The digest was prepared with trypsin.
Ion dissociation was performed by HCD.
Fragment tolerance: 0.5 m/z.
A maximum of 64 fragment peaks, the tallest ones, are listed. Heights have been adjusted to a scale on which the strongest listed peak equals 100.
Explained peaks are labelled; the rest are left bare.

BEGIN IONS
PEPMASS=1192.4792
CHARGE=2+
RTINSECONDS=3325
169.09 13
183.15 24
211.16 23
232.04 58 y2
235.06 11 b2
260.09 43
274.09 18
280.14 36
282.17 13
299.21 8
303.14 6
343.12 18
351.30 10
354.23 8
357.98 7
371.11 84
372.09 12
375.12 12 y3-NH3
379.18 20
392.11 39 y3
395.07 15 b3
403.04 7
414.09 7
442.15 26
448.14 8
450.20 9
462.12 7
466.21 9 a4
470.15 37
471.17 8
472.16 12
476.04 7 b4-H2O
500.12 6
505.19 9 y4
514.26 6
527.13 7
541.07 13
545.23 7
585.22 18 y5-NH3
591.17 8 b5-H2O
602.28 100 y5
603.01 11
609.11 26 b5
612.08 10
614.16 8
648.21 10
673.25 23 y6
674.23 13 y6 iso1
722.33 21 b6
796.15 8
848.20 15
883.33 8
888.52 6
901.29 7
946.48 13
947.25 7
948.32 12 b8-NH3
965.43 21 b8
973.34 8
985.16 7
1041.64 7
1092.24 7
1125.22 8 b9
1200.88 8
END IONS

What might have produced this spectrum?
M(+15.99)SC(+57.02)VDINEC(+57.02)DEAEAAAPLC(+57.02)VN
Assignment confidence: very high, 99%

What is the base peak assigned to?
Ion y5 is the peak at m/z 602.28: the last 5 residues (PLCVN), charge 1+.